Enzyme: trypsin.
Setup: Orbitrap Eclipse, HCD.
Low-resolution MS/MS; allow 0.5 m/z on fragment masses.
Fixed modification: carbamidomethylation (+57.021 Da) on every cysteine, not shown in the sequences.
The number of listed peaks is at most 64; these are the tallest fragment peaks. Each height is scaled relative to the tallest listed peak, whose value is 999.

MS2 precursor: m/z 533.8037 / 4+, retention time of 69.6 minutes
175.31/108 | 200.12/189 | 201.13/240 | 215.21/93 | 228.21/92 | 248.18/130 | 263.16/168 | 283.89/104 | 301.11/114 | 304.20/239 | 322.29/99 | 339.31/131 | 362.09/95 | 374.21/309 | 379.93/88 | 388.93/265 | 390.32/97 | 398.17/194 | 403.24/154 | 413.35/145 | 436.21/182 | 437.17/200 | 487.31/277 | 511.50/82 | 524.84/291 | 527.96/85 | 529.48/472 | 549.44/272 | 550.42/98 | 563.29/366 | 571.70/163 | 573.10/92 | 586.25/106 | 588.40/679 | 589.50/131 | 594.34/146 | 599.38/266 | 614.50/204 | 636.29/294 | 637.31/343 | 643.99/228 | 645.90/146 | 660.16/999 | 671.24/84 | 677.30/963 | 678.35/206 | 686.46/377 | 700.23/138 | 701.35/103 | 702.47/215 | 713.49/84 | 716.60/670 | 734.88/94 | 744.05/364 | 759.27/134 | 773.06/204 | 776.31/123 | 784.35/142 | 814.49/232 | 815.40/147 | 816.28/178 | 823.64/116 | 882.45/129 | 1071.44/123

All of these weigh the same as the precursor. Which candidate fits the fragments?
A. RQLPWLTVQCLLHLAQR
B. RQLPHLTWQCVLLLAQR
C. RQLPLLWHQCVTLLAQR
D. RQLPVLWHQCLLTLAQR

Answer: D (RQLPVLWHQCLLTLAQR). Totals of matched b and y ions: 11 for A, 13 for B, 13 for C and 16 for D.

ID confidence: 99%
Ions assigned:
mz,ion
175.31,y1
248.18,b4^2
374.21,y3
398.17,b3
487.31,y4
529.48,prec-H2O^4
588.40,y5
589.50,y5+i
594.34,b5
660.16,b10^2
713.49,y11^2
716.60,b11^2
773.06,b12^2
814.49,y7
815.40,y7+i
823.64,b13^2